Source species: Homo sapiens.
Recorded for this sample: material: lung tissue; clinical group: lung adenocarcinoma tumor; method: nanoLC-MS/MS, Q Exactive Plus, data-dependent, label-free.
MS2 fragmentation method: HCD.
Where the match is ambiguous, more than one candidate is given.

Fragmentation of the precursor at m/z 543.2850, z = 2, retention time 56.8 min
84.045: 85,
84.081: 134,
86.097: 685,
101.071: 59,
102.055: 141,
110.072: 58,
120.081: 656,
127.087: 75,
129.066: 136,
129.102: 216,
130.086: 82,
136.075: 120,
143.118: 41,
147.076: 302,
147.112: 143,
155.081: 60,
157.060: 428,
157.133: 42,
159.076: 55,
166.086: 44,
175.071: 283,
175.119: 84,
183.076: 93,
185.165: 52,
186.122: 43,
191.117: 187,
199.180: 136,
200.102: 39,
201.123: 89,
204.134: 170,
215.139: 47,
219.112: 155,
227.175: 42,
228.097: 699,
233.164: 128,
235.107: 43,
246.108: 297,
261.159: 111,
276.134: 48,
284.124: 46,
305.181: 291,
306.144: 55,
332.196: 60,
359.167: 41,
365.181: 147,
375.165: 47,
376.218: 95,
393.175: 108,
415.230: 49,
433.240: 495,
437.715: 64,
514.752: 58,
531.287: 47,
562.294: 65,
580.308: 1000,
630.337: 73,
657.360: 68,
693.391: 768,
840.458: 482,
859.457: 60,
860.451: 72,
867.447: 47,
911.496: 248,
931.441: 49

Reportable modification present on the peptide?
Modifications to report: none.

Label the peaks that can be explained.
147.112 y_1 +K; 204.134 y_2 +G; 305.181 y_3 +T; 376.218 y_4 +A; 433.240 y_5 +G; 580.308 y_6 +F; 693.391 y_7 +L; 840.458 y_8 +F; 911.496 y_9 +A; 175.071 b_2 +SS; 246.108 b_3 +A; 393.175 b_4 +F; 129.102 y_1-H2O; 130.086 y_1-NH3; 186.122 y_2-H2O; 415.230 y_5-H2O; 562.294 y_6-H2O; 157.060 b_2-H2O; 228.097 b_3-H2O; 375.165 b_4-H2O; 147.076 a_2; 365.181 a_4; 101.071 internal-GA-CO; 129.066 internal-GA; 159.076 internal-SA; 191.117 internal-AF-CO; 219.112 internal-AF; 233.164 internal-FL-CO; 261.159 internal-FL; 276.134 internal-FGA; 306.144 internal-SAF; 332.196 internal-AFL; 84.081 imm K-NH3; 86.097 imm L/I; 120.081 imm F

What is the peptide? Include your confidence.
SSAFLFGATGK
Posterior probability: 0.99
Competing matches: none found

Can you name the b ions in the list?
b2, b3 and b4.

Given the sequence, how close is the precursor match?
Calculated m/z 543.2849 implies an error of +0.1 ppm.